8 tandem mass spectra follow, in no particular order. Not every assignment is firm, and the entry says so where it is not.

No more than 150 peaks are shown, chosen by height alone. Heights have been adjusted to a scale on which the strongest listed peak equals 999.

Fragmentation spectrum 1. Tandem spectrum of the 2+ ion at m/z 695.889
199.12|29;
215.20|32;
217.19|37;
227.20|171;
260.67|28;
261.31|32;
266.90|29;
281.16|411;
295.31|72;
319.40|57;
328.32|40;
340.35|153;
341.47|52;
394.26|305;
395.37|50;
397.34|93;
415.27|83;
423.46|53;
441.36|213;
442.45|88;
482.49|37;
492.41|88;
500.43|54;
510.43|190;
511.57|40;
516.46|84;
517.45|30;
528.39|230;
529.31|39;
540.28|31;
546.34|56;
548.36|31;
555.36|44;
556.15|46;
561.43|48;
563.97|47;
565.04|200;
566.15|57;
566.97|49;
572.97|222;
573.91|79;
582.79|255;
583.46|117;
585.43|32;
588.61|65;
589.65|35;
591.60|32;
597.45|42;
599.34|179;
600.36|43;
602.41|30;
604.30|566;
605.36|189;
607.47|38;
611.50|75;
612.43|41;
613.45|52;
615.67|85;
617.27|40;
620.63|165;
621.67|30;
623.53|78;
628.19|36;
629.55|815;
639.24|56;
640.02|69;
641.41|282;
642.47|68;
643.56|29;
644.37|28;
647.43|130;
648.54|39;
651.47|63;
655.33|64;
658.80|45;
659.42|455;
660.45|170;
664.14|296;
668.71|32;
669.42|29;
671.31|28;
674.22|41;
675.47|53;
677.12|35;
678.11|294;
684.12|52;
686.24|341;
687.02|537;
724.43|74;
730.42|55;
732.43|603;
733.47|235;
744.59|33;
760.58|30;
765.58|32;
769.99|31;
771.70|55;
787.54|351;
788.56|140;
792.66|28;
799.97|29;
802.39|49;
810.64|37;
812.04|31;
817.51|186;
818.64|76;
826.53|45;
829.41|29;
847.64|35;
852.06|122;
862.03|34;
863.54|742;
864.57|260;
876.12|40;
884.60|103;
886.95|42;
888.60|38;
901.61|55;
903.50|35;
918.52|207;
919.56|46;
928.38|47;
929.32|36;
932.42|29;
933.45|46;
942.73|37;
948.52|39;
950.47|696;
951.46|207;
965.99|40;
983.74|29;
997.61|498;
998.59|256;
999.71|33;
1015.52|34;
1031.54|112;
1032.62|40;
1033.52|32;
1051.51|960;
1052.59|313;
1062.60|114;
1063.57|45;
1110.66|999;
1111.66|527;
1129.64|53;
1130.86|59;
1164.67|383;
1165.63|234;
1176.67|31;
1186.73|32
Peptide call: not identified

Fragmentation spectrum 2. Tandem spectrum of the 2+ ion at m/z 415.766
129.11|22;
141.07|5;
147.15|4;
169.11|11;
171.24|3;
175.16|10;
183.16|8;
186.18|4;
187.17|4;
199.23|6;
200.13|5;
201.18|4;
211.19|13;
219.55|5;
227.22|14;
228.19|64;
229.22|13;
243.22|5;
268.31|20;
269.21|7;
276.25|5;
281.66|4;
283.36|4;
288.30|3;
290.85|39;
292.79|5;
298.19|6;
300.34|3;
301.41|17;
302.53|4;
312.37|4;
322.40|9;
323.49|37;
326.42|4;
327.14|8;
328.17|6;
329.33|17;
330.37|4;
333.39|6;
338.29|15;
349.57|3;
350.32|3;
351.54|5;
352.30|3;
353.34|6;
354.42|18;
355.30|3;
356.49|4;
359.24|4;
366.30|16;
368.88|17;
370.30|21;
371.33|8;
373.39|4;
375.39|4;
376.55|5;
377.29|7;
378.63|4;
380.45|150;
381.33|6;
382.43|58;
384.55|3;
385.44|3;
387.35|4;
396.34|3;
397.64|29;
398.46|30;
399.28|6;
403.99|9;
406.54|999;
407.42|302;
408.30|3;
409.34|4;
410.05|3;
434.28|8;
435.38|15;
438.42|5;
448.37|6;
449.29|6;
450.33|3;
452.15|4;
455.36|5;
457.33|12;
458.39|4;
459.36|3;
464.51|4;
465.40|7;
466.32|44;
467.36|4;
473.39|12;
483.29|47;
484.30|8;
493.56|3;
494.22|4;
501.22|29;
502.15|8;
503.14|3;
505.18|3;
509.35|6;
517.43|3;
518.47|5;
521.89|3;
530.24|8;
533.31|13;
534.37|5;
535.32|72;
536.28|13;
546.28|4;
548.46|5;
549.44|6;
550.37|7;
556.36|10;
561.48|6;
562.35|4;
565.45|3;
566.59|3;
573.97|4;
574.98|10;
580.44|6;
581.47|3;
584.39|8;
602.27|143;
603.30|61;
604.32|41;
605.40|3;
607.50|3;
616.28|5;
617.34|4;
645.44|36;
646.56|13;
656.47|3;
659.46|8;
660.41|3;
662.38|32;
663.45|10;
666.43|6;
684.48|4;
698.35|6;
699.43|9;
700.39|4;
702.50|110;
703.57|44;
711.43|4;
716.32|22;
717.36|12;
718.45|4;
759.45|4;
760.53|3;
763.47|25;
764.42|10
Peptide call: unidentified

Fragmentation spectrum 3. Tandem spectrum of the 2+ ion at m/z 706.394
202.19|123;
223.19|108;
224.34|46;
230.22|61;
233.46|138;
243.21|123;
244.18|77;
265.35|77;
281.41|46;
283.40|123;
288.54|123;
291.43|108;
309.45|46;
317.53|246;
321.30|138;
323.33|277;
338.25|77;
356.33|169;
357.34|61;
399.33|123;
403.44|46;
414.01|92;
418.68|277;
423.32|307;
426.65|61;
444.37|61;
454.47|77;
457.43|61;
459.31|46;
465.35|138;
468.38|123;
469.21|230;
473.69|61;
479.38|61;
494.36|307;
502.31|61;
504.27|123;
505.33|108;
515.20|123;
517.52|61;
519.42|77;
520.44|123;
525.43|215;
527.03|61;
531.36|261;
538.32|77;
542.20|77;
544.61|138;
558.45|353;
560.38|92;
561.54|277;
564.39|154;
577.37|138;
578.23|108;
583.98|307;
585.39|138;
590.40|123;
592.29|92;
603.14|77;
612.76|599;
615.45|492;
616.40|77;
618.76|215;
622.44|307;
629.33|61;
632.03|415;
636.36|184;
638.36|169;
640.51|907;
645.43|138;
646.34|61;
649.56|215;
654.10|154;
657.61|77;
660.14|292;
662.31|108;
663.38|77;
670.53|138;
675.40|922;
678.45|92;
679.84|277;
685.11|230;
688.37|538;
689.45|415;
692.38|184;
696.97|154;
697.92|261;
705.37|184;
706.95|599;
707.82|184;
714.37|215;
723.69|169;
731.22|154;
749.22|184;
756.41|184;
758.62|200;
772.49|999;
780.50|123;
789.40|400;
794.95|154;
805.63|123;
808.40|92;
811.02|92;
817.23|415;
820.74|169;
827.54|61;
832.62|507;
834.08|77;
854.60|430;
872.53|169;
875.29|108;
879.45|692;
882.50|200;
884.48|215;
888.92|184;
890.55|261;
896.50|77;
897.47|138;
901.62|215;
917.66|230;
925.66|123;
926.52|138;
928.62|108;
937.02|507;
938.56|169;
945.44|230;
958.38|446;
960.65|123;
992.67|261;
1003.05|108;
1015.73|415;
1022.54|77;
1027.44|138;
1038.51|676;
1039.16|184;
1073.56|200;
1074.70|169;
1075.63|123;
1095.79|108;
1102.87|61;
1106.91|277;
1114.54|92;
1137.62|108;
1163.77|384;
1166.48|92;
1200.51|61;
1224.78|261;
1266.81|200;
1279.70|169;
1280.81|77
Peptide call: unidentified

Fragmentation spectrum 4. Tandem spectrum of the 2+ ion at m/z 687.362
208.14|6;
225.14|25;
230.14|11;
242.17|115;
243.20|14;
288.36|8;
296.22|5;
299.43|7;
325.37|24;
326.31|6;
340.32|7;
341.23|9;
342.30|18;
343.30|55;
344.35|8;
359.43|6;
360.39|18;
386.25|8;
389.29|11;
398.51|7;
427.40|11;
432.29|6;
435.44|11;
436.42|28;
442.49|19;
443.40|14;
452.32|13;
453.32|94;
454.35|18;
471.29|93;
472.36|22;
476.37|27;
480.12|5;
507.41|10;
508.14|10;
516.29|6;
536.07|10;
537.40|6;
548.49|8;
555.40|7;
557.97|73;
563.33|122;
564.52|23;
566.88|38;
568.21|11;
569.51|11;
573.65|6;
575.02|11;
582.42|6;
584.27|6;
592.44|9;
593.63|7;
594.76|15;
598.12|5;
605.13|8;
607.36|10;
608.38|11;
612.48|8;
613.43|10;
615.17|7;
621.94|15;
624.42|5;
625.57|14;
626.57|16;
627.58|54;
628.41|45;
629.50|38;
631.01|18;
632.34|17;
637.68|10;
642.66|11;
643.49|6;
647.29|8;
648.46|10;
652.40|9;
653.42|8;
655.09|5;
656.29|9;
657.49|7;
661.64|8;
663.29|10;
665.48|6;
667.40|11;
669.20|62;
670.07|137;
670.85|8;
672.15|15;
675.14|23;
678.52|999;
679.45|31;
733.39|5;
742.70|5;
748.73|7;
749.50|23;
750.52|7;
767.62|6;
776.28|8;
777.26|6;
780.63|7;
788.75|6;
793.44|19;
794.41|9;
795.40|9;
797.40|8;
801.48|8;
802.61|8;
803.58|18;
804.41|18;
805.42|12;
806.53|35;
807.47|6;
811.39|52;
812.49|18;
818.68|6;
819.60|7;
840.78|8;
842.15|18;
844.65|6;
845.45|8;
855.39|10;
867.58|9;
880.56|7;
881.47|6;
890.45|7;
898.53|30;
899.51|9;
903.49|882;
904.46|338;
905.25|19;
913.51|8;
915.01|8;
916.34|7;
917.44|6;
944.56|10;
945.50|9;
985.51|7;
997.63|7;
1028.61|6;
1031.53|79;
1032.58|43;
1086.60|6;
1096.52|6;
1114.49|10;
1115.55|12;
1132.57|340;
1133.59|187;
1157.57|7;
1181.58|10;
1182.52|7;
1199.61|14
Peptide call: unknown

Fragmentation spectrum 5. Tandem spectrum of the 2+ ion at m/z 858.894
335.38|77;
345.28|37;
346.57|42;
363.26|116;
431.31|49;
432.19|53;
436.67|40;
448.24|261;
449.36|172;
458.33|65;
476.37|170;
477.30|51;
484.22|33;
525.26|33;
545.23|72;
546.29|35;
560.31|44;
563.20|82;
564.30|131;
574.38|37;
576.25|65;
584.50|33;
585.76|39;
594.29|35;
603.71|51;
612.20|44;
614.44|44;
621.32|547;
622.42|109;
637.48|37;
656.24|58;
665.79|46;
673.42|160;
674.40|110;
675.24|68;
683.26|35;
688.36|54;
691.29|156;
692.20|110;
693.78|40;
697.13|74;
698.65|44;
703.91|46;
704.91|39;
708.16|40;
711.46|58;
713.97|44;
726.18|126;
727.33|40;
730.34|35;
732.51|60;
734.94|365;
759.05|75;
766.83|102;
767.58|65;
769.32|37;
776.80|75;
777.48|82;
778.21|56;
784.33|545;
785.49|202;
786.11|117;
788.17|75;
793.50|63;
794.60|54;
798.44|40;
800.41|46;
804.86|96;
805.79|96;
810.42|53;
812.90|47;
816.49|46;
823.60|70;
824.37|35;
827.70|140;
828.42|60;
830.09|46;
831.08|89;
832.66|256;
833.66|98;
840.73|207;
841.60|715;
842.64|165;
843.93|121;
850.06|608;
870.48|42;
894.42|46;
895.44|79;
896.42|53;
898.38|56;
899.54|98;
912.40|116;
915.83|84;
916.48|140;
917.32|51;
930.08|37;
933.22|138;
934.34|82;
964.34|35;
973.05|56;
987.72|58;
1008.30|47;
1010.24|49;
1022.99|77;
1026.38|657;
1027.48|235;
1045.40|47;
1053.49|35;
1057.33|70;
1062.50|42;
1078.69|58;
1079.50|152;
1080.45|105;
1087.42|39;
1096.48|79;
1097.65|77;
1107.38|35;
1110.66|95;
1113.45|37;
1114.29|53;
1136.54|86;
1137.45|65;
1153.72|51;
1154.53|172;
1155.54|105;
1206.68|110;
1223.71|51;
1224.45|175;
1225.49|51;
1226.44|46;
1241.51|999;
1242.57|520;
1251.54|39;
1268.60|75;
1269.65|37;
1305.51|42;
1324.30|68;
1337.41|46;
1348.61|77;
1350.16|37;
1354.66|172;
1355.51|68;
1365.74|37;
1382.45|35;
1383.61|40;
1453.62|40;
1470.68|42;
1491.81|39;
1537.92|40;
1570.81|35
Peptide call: none found

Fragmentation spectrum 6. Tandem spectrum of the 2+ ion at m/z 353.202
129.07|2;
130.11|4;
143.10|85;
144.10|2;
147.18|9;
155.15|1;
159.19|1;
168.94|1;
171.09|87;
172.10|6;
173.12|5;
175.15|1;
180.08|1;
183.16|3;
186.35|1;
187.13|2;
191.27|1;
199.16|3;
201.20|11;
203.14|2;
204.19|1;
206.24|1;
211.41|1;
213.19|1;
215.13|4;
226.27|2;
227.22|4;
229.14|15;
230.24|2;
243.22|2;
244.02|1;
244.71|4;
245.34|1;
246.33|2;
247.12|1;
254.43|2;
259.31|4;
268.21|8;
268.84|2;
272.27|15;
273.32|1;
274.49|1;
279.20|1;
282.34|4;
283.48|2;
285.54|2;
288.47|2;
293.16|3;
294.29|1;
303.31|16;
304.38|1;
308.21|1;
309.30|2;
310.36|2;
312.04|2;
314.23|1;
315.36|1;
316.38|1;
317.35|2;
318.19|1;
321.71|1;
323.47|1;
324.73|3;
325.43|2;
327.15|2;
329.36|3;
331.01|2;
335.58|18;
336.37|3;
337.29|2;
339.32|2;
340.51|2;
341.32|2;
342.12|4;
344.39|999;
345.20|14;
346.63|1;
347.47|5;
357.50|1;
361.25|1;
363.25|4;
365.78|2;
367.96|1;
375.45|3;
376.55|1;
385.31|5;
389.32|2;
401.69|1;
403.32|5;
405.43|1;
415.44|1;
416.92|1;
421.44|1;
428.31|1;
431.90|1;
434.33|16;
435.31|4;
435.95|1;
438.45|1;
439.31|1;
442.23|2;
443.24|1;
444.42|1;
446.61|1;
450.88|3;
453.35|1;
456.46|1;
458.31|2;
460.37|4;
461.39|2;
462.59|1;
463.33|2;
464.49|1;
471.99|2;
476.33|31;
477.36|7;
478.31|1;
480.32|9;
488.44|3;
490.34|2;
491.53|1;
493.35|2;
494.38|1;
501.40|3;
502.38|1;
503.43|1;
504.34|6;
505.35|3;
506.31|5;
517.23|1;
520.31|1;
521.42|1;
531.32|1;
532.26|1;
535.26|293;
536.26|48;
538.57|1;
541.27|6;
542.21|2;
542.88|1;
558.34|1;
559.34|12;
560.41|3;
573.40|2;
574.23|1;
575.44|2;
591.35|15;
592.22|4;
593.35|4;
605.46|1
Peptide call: no confident match

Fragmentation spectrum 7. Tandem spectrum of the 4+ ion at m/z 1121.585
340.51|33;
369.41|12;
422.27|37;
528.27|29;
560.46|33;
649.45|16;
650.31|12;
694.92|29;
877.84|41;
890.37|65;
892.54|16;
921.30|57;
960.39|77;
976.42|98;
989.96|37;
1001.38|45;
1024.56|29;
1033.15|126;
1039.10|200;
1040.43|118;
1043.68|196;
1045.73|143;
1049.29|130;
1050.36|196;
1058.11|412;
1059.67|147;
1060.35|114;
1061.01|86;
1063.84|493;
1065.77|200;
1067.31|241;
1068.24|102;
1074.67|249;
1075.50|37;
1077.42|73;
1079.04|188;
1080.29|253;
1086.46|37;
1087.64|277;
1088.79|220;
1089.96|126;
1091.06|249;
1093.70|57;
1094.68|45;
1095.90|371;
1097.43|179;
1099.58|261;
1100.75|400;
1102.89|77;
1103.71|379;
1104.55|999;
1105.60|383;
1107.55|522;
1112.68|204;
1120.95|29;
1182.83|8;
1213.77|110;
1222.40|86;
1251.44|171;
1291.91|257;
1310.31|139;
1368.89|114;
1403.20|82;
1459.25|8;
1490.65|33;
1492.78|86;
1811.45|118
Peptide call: unidentified

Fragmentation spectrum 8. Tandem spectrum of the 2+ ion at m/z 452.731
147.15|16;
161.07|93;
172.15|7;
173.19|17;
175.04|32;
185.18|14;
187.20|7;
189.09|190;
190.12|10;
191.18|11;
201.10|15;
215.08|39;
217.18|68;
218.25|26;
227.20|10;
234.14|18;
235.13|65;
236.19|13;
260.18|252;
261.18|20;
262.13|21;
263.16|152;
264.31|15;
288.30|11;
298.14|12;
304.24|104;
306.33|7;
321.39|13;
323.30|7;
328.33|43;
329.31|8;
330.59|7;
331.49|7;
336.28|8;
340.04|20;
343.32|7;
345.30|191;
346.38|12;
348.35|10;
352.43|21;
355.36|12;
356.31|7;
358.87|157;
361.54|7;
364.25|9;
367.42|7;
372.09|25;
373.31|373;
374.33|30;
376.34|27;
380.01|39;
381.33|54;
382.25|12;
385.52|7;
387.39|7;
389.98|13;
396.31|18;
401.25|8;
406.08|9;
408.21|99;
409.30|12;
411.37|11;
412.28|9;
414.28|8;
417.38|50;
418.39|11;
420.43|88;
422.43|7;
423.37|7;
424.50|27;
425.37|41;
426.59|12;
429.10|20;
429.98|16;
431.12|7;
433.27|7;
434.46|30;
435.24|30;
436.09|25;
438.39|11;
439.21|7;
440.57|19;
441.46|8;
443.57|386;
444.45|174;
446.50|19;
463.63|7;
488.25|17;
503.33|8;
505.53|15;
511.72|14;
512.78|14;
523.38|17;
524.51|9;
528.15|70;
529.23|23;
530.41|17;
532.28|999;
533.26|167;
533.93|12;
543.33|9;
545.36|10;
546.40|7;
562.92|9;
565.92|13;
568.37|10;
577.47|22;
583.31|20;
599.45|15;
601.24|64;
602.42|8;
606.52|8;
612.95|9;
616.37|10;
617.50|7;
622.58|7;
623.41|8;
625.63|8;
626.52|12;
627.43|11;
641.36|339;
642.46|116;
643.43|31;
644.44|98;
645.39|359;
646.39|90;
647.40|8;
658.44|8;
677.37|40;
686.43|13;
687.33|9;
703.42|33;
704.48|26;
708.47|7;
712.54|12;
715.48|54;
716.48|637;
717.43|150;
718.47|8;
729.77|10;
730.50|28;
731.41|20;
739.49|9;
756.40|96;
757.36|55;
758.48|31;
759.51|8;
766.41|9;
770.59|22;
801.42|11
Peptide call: none found

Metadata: Species in the dataset: Bathymodiolus thermophilus and Bathymodiolus azoricus. The sample: material: gill tissue. For digestion, trypsin was used. Low-resolution MS/MS; allow 0.5 m/z on fragment masses.